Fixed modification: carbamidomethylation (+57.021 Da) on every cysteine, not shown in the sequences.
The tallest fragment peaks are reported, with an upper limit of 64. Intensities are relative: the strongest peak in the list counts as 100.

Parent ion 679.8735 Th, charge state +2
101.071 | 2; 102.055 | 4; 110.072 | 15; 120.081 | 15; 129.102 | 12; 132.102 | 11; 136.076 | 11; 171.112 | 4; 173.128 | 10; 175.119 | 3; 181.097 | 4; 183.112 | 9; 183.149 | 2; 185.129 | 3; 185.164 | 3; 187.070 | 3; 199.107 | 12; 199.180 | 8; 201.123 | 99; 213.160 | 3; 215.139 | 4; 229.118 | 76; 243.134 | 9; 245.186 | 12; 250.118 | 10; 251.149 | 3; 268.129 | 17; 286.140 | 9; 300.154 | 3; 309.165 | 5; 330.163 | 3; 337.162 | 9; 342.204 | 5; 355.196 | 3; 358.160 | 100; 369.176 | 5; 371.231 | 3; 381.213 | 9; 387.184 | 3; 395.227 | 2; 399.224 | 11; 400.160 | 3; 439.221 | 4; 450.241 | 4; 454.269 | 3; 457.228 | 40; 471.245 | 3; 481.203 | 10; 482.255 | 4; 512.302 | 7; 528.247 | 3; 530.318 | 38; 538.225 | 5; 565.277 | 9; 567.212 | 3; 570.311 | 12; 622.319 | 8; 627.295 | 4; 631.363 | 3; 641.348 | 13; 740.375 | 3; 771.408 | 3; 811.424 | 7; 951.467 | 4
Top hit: DLEVIASTPTSLL, probability 99%
Modifications: none; Theoretical neutral mass: 1357.7341 Da; Explained intensity: 72%; Cleavages seen: 9 of 12; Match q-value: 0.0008; Observed mass: 1357.732 Da; Cleavage: one end was not made by the enzyme; Stretches of unproven order: D1-L2, P9-S11
Fragment annotation:
101.071 | 2 "n/a"; 102.055 | 4 "E immonium"; 110.072 | 15 "n/a"; 120.081 | 15 "n/a"; 129.102 | 12 "n/a"; 132.102 | 11 "y1"; 136.076 | 11 "n/a"; 171.112 | 4 "internal-TP-CO"; 173.128 | 10 "n/a"; 175.119 | 3 "n/a"; 181.097 | 4 "internal-TP-H2O"; 183.112 | 9 "n/a"; 183.149 | 2 "n/a"; 185.129 | 3 "internal-IA"; 185.164 | 3 "internal-VI-CO"; 187.070 | 3 "n/a"; 199.107 | 12 "internal-TP"; 199.180 | 8 "n/a"; 201.123 | 99 "a2"; 213.160 | 3 "internal-VI"; 215.139 | 4 "internal-LE-CO"; 229.118 | 76 "b2"; 243.134 | 9 "internal-LE"; 245.186 | 12 "y2"; 250.118 | 10 "n/a"; 251.149 | 3 "n/a"; 268.129 | 17 "internal-STP-H2O"; 286.140 | 9 "internal-STP"; 300.154 | 3 "internal-TPT"; 309.165 | 5 "n/a"; 330.163 | 3 "a3"; 337.162 | 9 "n/a"; 342.204 | 5 "internal-LEV"; 355.196 | 3 "n/a"; 358.160 | 100 "b3"; 369.176 | 5 "n/a"; 371.231 | 3 "internal-VIAS"; 381.213 | 9 "n/a"; 387.184 | 3 "internal-STPT"; 395.227 | 2 "n/a"; 399.224 | 11 "internal-PTSL"; 400.160 | 3 "n/a"; 439.221 | 4 "b4-H2O"; 450.241 | 4 "n/a"; 454.269 | 3 "n/a"; 457.228 | 40 "b4"; 471.245 | 3 "n/a"; 481.203 | 10 "n/a"; 482.255 | 4 "n/a"; 512.302 | 7 "y5-H2O"; 528.247 | 3 "n/a"; 530.318 | 38 "y5"; 538.225 | 5 "n/a"; 565.277 | 9 "n/a"; 567.212 | 3 "n/a"; 570.311 | 12 "b5"; 622.319 | 8 "n/a"; 627.295 | 4 "n/a"; 631.363 | 3 "y6"; 641.348 | 13 "b6"; 740.375 | 3 "n/a"; 771.408 | 3 "n/a"; 811.424 | 7 "b8-H2O"; 951.467 | 4 "n/a"

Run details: The sample was digested using trypsin. Acquisition instrument: Q Exactive Plus.